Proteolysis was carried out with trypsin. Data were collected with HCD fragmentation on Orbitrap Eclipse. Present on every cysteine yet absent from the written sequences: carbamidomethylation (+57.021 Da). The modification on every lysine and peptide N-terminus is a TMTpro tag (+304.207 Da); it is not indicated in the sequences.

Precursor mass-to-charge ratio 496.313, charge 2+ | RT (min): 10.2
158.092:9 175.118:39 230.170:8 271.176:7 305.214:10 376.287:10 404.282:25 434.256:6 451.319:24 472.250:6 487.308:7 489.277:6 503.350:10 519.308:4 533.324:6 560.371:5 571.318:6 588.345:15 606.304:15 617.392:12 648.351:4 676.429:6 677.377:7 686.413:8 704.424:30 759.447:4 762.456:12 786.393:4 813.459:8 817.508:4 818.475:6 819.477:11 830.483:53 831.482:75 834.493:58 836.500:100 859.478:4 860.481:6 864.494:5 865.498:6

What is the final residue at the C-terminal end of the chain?
The residue is arginine (R).

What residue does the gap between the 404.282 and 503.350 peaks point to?
The match is valine (V): gap 99.068, residue mass 99.068.

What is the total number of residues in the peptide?
The peptide has 7 residues.

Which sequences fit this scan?
VVGGSLR
Confidence in the match: 0.99

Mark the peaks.
y1: 175.118
b5: 704.424
b1: 404.282
y6: 588.345
b4: 617.392
tag ion: 305.214
b2: 503.350
a1: 376.287
y1-NH3: 158.092
b5-H2O: 686.413
y2-NH3: 271.176
prec-H2O^2+: 487.308
y6-NH3: 571.318
y5: 489.277
a5: 676.429
y5-NH3: 472.250
b3: 560.371
b6: 817.508